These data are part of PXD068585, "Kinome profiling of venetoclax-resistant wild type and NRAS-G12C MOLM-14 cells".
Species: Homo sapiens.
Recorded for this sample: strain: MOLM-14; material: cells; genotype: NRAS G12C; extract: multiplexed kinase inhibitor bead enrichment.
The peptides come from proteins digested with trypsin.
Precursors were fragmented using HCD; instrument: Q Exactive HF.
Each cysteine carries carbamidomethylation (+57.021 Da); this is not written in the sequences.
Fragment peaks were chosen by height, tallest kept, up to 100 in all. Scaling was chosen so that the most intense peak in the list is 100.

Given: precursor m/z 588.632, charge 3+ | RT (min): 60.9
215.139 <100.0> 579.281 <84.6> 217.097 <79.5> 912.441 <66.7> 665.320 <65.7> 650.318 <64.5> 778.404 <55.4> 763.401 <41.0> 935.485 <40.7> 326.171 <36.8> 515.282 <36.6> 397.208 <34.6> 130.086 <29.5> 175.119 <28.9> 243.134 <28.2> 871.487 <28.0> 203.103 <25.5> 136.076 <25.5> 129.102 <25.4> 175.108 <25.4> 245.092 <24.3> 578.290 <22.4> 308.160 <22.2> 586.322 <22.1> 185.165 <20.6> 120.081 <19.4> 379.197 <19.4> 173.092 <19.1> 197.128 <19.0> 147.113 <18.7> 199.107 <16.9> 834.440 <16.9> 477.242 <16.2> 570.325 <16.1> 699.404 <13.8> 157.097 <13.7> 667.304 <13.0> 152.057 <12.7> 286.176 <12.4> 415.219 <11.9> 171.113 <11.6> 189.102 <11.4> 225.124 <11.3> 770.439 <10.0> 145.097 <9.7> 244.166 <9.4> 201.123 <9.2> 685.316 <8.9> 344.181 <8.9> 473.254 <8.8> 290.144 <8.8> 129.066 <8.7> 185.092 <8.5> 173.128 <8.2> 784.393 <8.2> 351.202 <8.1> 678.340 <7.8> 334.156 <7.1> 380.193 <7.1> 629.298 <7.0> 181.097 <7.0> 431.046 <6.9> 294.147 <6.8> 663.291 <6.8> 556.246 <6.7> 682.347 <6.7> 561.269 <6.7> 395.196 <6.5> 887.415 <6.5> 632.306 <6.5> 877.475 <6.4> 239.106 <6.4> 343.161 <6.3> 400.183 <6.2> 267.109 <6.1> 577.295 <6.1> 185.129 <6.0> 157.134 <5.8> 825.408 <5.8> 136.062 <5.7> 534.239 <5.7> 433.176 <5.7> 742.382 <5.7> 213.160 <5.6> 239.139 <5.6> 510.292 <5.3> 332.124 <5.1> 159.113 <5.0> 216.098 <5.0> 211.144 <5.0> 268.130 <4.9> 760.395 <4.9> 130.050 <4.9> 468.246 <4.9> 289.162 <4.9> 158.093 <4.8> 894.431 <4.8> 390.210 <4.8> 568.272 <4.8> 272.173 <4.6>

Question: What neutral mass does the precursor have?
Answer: It is 1762.874 Da, since (m/z − 1.00728) × 3 gives that value.

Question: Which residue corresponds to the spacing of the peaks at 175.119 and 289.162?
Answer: For a gap of 114.043, the match is asparagine (N), with residue mass 114.043.

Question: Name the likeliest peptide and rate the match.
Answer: TTPTPSTNSVLSTSTNR 99%

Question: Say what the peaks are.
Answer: 175.119 is y1 | 289.162 is y2 | 390.210 is y3 | 477.242 is y4 | 578.290 is y5 | 665.320 is y6 | 778.404 is y7 | 877.475 is y8 | 682.347 is y13^2 | 203.103 is b2 | 887.415 is b9 | 158.093 is y1-NH3 | 561.269 is y5-NH3 | 760.395 is y7-H2O | 185.092 is b2-H2O | 175.108 is a2
Probable second peptide in the scan: EITALAPSTM(+15.99)K, 2+, precursor 589.31. Ions: 147.113 is y1 | 243.134 is b2 | 294.147 is y2 | 344.181 is b3 | 395.196 is y3 | 415.219 is b4 | 579.281 is y5 | 650.318 is y6 | 763.401 is y7 | 834.440 is y8 | 935.485 is y9